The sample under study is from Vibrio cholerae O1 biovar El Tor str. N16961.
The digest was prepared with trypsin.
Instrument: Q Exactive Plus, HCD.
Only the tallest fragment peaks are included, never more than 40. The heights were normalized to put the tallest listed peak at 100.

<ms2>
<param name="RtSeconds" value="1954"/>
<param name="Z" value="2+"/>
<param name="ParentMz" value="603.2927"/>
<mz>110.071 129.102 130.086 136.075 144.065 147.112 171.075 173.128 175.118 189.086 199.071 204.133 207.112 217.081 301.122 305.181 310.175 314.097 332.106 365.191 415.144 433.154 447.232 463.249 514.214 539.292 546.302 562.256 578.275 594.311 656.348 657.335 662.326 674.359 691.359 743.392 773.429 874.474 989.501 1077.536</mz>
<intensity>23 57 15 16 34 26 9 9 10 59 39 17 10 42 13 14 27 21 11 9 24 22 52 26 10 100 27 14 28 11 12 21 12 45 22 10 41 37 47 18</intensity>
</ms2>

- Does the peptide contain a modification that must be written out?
  No, none to report.

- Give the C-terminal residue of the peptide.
  Lysine, K.

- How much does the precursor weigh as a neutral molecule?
  The calculation (m/z − 1.00728) × 2 returns 1204.571 Da.

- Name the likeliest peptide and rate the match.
  DTDTVQVHYK 99%

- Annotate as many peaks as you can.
    147.112 y1
  310.175 y2
  447.232 y3
  546.302 y4
  674.359 y5
  773.429 y6
  874.474 y7
  989.501 y8
  217.081 b2
  332.106 b3
  433.154 b4
  129.102 y1-18
  130.086 y1-17
  657.335 y5-17
  199.071 b2-18
  314.097 b3-18
  415.144 b4-18
  514.214 b5-18
  189.086 a2
  365.191 int. QVH
  110.071 imm. H
  136.075 imm. Y

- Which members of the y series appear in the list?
  y1, y2, y3, y4, y5, y6, y7 and y8.

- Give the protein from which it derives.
  Peptidyl-prolyl cis-trans isomerase (VC_0354, Q9KV04), residues 166 to 175.

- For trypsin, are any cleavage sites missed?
  None were missed.

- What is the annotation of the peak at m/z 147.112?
  m/z 147.112 is assigned as y1, that is, the last residue (K), charge 1+.